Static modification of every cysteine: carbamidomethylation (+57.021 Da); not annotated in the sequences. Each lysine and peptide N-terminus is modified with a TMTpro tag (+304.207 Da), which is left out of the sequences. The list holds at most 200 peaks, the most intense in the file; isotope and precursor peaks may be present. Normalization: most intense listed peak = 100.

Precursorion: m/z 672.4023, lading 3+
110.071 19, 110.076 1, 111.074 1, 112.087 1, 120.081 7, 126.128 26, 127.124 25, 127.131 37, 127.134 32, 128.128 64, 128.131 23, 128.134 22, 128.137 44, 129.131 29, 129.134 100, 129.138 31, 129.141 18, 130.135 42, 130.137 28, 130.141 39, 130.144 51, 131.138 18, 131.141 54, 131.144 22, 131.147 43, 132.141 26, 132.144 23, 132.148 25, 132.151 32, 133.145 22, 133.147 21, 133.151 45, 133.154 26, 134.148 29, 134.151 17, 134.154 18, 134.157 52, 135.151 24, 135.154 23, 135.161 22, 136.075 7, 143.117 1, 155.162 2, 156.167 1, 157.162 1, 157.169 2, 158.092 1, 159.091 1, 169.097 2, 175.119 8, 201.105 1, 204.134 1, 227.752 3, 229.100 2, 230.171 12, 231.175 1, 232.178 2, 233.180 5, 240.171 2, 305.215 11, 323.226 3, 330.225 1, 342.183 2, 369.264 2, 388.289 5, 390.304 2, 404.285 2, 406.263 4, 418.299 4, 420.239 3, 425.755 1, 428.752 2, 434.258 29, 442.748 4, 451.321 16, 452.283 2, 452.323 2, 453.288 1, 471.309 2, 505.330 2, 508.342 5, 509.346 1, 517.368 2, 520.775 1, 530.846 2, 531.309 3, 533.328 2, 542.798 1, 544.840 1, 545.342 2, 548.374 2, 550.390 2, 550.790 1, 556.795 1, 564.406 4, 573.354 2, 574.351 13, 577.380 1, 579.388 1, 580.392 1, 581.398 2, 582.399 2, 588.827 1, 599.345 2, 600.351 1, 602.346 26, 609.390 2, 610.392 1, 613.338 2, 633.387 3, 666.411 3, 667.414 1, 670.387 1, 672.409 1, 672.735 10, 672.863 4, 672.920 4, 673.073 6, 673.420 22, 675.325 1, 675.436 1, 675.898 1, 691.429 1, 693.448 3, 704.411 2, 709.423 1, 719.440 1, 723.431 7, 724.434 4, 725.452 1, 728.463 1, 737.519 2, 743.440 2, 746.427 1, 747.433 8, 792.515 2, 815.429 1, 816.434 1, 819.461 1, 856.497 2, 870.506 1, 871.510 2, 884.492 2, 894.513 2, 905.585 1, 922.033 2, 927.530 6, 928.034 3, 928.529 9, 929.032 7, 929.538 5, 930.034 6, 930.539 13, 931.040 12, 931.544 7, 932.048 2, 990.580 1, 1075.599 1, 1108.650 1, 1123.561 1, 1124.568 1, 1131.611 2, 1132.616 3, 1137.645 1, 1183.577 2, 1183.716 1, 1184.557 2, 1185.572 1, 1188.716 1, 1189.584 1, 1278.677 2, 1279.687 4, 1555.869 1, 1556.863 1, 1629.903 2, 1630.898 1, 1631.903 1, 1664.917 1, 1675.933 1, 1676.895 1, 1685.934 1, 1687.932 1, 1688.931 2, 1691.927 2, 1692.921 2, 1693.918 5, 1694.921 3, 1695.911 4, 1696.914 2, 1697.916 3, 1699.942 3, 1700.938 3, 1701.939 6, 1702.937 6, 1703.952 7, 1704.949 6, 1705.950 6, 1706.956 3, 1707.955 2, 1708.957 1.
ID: KFGFGFGGTGK
Confidence in the match: near certain, 99%
Calculated mass: 2014.1822 Da
Error: +1.4 ppm
Matched intensity: 72%
Backbone bonds with an ion: 10 of 10
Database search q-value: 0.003
Observed mass: 2014.185 Da
Termini: one end was not made by the enzyme
Peak annotations: 451.321 (y1), 508.342 (y2), 609.390 (y3), 666.411 (y4), 723.431 (y5), 870.506 (y6), 927.530 (y7), 1131.611 (y9), 1278.677 (y10), 737.519 (b1), 369.264 (b1^2+), 471.309 (b3^2+), 544.840 (b4^2+), 573.354 (b5^2+), 120.081 (F immonium), 305.215 (cleaved tag), 126.128 (reporter ion), 127.124 (reporter ion), 127.131 (reporter ion), 127.134 (reporter ion), 128.128 (reporter ion), 128.131 (reporter ion), 128.134 (reporter ion), 128.137 (reporter ion), 129.131 (reporter ion), 129.134 (reporter ion), 129.138 (reporter ion), 129.141 (reporter ion), 130.135 (reporter ion), 130.137 (reporter ion), 130.141 (reporter ion), 130.144 (reporter ion), 131.138 (reporter ion), 131.141 (reporter ion), 131.144 (reporter ion), 131.147 (reporter ion), 132.141 (reporter ion), 132.144 (reporter ion), 132.148 (reporter ion), 132.151 (reporter ion), 133.145 (reporter ion), 133.147 (reporter ion), 133.151 (reporter ion), 133.154 (reporter ion), 134.148 (reporter ion), 134.151 (reporter ion), 134.154 (reporter ion), 134.157 (reporter ion), 135.151 (reporter ion), 135.154 (reporter ion), 135.161 (reporter ion), 452.323 (y1 isotope), 509.346 (y2 isotope), 610.392 (y3 isotope), 667.414 (y4 isotope), 724.434 (y5 isotope), 1132.616 (y9 isotope)

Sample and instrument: The sample was prepared from Homo sapiens. Proteins were subjected to digestion with trypsin. The peptide ions were fragmented by HCD.